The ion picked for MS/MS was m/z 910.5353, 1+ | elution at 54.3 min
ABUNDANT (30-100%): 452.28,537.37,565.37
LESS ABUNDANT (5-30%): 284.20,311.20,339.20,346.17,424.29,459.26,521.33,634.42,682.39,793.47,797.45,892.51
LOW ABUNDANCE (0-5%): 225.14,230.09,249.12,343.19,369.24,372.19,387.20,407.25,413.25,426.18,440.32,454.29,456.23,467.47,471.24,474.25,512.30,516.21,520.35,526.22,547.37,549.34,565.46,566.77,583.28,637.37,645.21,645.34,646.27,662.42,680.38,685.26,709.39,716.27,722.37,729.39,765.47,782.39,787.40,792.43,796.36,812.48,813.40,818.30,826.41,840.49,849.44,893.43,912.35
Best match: LPAGILPMV
Estimated confidence: high
Elemental formula: C43H75N9O10S
Mass error: -8.5 ppm
Explained intensity: 75%
Bond coverage: 6 of 8
Protein: Double-stranded RNA-binding protein Staufen homolog 1 (STAU1, O95793)
Residues: 413-421
Species: Homo sapiens
Observed mass: 909.528 Da
Fragment matches: 249.12 = y2; 284.20 = GIL internal; 311.20 = a4; 339.20 = b4; 346.17 = y3; 424.29 = a5; 452.28 = b5; 459.26 = y4; 537.37 = a6; 547.37 = b6-H2O; 565.37 = b6; 634.42 = a7; 662.42 = b7; 765.47 = a8; 793.47 = b8; 797.45 = y8; 892.51 = precursor-H2O

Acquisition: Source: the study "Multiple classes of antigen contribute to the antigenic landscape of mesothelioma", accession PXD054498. Organism of origin: Homo sapiens. Recorded for this sample: material: pleural effusion cells; clinical group: epithelioid malignant pleural mesothelioma; extract: HLA class I peptides (W6/32 immunoprecipitation). The experiment did not involve protease digestion of the sample. Data acquired on Bruker Daltonics timsTOF series.